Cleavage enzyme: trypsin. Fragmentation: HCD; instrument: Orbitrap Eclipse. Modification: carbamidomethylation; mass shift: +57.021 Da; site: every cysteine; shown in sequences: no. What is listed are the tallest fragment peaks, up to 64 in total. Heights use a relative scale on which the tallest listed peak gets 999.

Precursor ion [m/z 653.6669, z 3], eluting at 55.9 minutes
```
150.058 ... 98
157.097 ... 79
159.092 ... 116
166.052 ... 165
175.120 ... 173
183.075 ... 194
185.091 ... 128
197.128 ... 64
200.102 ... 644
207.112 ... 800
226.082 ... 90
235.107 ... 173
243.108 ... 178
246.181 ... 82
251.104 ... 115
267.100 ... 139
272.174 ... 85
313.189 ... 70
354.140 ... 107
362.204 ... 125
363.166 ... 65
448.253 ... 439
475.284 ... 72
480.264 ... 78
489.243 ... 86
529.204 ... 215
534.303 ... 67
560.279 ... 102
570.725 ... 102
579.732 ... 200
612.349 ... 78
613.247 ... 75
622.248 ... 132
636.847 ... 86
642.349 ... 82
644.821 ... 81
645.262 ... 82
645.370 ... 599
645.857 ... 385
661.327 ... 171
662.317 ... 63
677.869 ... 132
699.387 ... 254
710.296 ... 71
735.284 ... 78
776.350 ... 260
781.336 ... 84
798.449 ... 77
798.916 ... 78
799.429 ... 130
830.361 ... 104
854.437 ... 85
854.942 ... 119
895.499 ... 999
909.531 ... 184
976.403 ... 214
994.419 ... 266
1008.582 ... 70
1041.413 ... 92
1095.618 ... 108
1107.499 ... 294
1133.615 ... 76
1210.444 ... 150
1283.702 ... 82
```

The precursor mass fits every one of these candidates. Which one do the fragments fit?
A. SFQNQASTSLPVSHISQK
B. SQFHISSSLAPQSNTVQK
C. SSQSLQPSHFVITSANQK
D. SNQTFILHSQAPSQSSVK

A. The b and y ions that match come to 15 for A, 3 for B, 0 for C and 1 for D.

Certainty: firm, 99%
Fragment assignments:
ion	m/z
a_2	207.11
b_2	235.11
y_3	362.20
b_3	363.17
y_8^2+	448.25
y_4	475.28
PVSHI internal	534.30
y_5	612.35
y_12^2+	642.35
y_13^2+	677.87
y_6	699.39
y_7	798.45
y_15^2+	798.92
y_16-NH3^2+	854.44
y_16-NH3^2+ isotope	854.94
y_8	895.50
y_9	1008.58
y_10	1095.62
y_12	1283.70